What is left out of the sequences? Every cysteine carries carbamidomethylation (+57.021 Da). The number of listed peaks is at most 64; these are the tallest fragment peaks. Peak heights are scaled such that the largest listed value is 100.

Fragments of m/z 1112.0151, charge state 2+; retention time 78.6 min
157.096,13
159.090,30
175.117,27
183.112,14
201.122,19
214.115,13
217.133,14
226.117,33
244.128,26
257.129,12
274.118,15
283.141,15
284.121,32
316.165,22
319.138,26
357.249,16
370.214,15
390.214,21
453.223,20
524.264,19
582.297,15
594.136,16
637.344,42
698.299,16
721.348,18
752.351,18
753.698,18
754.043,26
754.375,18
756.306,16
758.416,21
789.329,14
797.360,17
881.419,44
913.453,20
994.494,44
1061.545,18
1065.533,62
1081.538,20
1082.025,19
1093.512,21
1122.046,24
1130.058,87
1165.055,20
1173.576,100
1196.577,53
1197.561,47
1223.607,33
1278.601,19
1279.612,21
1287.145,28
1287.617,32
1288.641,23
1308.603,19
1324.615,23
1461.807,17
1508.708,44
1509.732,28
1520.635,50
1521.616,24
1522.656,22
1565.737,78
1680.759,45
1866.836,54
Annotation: y1+ +R = 175.117 | y3+ +MF = 453.223 | y4+ +A = 524.264 | y5+ +L = 637.344 | y7+ +ED = 881.419 | y8+ +L = 994.494 | y9+ +A = 1065.533 | y10+ +M = 1196.577 | y11+ +Q = 1324.615 | y13+ +PS = 1508.708 | y14+ +G = 1565.737 | y15+ +D = 1680.759 | y17+ +GE = 1866.836 | b2+ +GV = 157.096 | b3+ +S = 244.128 | b3-H2O+ = 226.117 | int. MAL = 316.165
Best hit: GVSIGEDGPSQMALEDLAMFR, probability 0.90
Theoretical neutral mass: 2222.0348 Da
Matched intensity: 36%
Cleavages seen: 15 of 20
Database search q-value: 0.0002
Species: Homo sapiens
Observed mass: 2222.016 Da
Residues whose order the peaks leave open: G1-V2, G5-E6, P9-S10, E15-D16, M19-F20

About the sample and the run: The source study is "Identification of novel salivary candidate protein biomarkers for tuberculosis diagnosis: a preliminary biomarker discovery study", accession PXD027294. The sample was taken from Homo sapiens. Experimental condition: material: saliva. Proteins were digested with trypsin. Instrument and fragmentation method: Q Exactive, HCD.